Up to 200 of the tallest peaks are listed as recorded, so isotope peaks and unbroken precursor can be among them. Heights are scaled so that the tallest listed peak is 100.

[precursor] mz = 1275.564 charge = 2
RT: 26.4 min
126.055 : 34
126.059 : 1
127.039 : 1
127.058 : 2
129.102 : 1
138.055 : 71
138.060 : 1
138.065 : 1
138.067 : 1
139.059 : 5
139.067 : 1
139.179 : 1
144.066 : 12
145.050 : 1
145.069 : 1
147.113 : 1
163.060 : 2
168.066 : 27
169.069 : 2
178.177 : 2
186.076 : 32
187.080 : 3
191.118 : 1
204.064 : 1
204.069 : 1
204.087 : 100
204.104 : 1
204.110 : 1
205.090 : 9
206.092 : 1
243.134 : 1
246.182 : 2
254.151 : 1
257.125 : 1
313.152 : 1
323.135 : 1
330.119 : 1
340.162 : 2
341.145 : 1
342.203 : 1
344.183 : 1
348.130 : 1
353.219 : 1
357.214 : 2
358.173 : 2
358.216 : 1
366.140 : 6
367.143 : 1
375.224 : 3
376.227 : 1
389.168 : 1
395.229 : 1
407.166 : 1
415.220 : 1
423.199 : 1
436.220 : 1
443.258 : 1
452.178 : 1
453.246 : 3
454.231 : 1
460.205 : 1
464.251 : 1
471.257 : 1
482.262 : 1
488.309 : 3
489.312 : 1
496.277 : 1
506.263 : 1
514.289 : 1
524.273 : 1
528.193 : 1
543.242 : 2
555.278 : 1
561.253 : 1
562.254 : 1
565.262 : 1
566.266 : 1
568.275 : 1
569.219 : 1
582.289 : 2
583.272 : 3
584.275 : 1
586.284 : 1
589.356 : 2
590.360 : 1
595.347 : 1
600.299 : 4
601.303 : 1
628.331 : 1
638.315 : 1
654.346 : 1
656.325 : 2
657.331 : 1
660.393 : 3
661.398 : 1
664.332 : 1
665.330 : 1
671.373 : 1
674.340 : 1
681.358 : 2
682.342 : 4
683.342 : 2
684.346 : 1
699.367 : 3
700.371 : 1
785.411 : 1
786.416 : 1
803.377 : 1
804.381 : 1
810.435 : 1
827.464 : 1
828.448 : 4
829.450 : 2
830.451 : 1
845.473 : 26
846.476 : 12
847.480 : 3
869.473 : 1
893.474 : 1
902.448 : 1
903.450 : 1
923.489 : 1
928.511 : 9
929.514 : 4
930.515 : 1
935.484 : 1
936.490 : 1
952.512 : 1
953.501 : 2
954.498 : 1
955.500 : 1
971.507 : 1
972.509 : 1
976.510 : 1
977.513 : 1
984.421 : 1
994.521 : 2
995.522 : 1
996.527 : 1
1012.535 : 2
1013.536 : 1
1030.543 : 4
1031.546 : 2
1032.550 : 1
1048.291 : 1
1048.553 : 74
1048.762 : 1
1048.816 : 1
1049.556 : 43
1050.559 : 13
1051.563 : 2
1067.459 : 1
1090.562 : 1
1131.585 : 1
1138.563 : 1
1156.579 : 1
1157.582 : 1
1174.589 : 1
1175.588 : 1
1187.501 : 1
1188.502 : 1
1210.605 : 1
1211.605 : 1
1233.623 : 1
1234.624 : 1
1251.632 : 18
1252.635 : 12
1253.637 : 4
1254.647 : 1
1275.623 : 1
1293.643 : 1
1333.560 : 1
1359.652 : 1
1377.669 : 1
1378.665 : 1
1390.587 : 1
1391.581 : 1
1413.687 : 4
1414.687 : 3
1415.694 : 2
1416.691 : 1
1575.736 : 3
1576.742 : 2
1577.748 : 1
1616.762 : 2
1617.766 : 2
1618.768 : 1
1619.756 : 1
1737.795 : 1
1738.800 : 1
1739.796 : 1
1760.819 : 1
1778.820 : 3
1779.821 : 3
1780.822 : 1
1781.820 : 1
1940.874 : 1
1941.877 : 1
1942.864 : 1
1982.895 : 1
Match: AN[+1704.6347]ATIEVK (confidence 90%)
Formula: C102H172N16O58
Calculated monoisotopic mass: 2549.1001 Da
Share of listed intensity explained: 76%
Assignments: 204.087 = HexNAc oxonium, 1048.553 = Y1, 138.055 = HexNAc fragment oxonium, 1049.556 = Y1 iso1, 186.076 = HexNAc-H2O oxonium, 168.066 = HexNAc-2H2O oxonium, 845.473 = Y0, 1251.632 = Y2, 1050.559 = Y1 iso2, 846.476 = Y0 iso1, 144.066 = HexNAc fragment oxonium, 1252.635 = Y2 iso1, 205.090 = HexNAc oxonium iso1, 366.140 = HexHexNAc oxonium, 1413.687 = Y3, 682.342 = b7-17, 1253.637 = Y2 iso2, 600.299 = b6, 1414.687 = Y3 iso1, 699.367 = b7, 375.224 = y3, 583.272 = b6-17, 488.309 = y4, 847.480 = Y0 iso2, 187.080 = HexNAc-H2O oxonium iso1, 453.246 = b5-18, 1575.736 = Y4, 660.393 = y6, 589.356 = y5, 1051.563 = Y1 iso3, 582.289 = b6-18, 1576.742 = Y4 iso1, 169.069 = HexNAc-2H2O oxonium iso1, 340.162 = b4-18, 681.358 = b7-18, 357.214 = y3-18, 683.342 = b7-17 iso1, 1415.694 = Y3 iso2, 358.173 = b4, 246.182 = y2, 471.257 = b5, 257.125 = b3, 700.371 = b7 iso1, 367.143 = HexHexNAc oxonium iso1, 584.275 = b6-17 iso1, 601.303 = b6 iso1, 1577.748 = Y4 iso2, 206.092 = HexNAc oxonium iso2, 661.398 = y6 iso1, 415.220 = int(ATIE), 1254.647 = Y2 iso3, 489.312 = y4 iso1, 145.069 = HexNAc fragment oxonium iso1, 590.360 = y5 iso1, 376.227 = y3 iso1, 344.183 = int(TIE), 684.346 = b7-17 iso2, 358.216 = y3-18 iso1, 129.102 = y1-18, 243.134 = int(IE), 1416.691 = Y3 iso3, 671.373 = a7, 342.203 = int(IEV)

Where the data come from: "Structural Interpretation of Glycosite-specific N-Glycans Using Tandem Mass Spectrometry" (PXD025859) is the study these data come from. Sample conditions: organism: Mus musculus; material: brain; treatment: untreated; extract: MAX glycopeptide enrichment. Digestion was done with trypsin. Instrument and fragmentation method: Orbitrap Fusion Lumos, HCD.